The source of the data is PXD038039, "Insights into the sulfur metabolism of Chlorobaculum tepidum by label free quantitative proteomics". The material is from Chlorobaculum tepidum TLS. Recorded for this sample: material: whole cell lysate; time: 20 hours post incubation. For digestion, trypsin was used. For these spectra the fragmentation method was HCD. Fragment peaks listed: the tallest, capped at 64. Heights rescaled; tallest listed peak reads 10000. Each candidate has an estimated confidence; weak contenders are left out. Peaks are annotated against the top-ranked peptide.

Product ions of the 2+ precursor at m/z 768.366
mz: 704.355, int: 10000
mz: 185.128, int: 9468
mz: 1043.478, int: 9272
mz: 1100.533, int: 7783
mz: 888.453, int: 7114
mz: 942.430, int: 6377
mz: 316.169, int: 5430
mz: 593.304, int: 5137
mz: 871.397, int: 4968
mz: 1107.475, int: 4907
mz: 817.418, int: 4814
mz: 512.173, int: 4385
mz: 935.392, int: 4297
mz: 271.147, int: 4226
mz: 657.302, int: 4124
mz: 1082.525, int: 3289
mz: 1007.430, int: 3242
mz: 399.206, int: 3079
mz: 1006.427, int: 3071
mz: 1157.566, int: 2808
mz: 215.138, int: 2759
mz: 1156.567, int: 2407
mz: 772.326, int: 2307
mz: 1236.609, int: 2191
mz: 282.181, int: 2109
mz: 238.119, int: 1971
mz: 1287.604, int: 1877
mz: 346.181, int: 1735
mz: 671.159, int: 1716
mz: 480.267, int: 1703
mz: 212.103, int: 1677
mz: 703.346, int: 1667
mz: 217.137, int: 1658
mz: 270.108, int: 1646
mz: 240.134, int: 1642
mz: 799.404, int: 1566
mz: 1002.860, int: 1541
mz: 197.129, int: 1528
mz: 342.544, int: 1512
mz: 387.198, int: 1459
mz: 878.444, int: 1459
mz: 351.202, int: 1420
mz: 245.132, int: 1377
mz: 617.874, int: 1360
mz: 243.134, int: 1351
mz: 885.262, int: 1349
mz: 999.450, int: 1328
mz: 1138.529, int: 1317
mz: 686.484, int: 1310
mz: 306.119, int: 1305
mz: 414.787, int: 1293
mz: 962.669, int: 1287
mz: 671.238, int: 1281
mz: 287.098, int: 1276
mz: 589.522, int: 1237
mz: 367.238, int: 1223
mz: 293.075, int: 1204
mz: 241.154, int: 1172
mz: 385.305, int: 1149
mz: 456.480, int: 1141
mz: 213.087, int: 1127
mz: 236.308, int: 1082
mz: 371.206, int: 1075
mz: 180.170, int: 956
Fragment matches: 657.302 = y5; 772.326 = y6 +D; 935.392 = y7 +Y; 1006.427 = y8 +A; 1107.475 = y9 +T; 185.128 = b2 +IA; 316.169 = b3 +M; 593.304 = y5-CH4SO; 871.397 = y7-CH4SO; 942.430 = y8-CH4SO; 1043.478 = y9-CH4SO; 1156.567 = y10-CH4SO; 1287.604 = y11-CH4SO; 1007.430 = y8 M+1; 1157.566 = y10-CH4SO M+1
Assignment: IAMLTAYDYTM[Oxidation]AR
Assignment confidence: 0.99
Matched intensity: 40%
From protein: 3-methyl-2-oxobutanoate hydroxymethyltransferase (panB, Q8KCS2)
Residues: 27-39
Organism: Chlorobaculum tepidum
Observed mass: 1534.717 Da